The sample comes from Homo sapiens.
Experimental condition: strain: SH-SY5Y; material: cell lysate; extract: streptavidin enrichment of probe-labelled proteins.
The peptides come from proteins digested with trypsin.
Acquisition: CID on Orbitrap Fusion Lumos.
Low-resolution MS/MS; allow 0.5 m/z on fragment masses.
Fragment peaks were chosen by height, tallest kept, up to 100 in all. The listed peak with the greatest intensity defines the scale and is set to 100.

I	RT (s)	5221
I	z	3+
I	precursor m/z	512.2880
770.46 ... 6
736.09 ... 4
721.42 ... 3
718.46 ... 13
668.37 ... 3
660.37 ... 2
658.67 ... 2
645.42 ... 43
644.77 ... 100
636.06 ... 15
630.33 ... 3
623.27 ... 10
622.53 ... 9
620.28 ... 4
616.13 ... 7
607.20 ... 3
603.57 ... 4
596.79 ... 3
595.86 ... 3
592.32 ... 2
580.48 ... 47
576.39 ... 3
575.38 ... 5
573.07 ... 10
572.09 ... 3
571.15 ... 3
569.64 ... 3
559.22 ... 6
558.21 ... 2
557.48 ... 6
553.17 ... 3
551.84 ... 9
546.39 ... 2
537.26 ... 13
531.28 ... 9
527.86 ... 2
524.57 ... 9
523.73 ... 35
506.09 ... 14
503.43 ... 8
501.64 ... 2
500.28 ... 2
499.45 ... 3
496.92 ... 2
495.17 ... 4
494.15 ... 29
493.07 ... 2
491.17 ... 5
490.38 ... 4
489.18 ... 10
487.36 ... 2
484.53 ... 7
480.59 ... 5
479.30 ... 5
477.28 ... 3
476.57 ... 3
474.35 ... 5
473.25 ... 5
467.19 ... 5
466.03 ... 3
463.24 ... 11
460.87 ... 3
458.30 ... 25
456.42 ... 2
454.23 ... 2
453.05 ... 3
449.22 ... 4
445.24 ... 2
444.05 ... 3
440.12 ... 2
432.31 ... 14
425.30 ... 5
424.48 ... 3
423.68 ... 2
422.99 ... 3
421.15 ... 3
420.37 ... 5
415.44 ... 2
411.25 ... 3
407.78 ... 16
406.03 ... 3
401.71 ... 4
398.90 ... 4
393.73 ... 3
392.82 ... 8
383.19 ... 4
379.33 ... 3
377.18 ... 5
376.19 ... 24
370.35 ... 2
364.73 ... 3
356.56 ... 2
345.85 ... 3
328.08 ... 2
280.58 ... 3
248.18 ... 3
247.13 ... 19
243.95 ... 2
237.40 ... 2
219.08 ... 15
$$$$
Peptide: VFELMTSLHTK(tmt)
Confidence: 99%
Lower-ranked matches: none close
PTMs: a TMT 6/10/11-plex tag on K11 | Molecular formula: C67[13C]4H116N15[15N]O19S | Matched intensity: 43% | Cleavages seen: 6 of 10 | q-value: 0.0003 | Protein's organism: Homo sapiens | Measured neutral mass: 1533.842 Da | Stretches of unproven order: E3-L4, S7-H9, T10-K11
Ion assignments: a2 219.08, b2 247.13, y1 or b3 376.19, y5²⁺ 407.78, y6²⁺ 458.30, y2 477.28, b4 489.18, y7²⁺ 523.73, y8²⁺ or b10²⁺ 580.48, b5 620.28, y9-H2O²⁺ 636.06, y9²⁺ 644.77, y10²⁺ 718.46